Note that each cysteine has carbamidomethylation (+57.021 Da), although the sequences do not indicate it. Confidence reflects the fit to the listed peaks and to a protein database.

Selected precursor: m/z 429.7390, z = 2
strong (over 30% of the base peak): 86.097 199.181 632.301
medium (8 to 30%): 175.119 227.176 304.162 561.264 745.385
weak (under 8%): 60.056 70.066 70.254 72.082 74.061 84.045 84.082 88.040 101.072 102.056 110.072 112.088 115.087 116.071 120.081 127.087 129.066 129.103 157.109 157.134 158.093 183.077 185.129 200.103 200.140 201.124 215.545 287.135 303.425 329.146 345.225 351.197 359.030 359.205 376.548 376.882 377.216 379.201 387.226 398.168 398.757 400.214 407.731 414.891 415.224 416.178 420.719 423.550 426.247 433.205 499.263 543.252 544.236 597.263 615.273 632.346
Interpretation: LLAQEER (99%)
Modified residues: none
Theoretical neutral mass: 857.4607 Da
Precursor mass error: +3.2 ppm
Share of listed intensity explained: 78%
Backbone bonds with an ion: 6 of 6
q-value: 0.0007
Protein match: LysM domain-containing protein (NITINOP_2059, A0A0S4KRR2)
Protein positions: 59-65
Taxon: Candidatus Nitrospira
Observed mass: 857.463 Da
Peak labels:
175.119 → y1
304.162 → y2
433.205 → y3
561.264 → y4
632.301 → y5
745.385 → y6
227.176 → b2
157.109 → y1-H2O
158.093 → y1-NH3
287.135 → y2-NH3
416.178 → y3-NH3
543.252 → y4-H2O
544.236 → y4-NH3
615.273 → y5-NH3
199.181 → a2
157.134 → internal LA-CO
185.129 → internal LA
200.103 → internal AQ
329.146 → internal AQE
84.045 → immonium E-H2O
86.097 → immonium L/I
101.072 → immonium Q
102.056 → immonium E
112.088 → immonium R-NH3

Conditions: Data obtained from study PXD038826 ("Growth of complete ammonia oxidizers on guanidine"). The sample was prepared from Candidatus Nitrospira inopinata. Digestion was done with trypsin. The peptide ions were fragmented by HCD; the mass spectrometer was Q Exactive HF.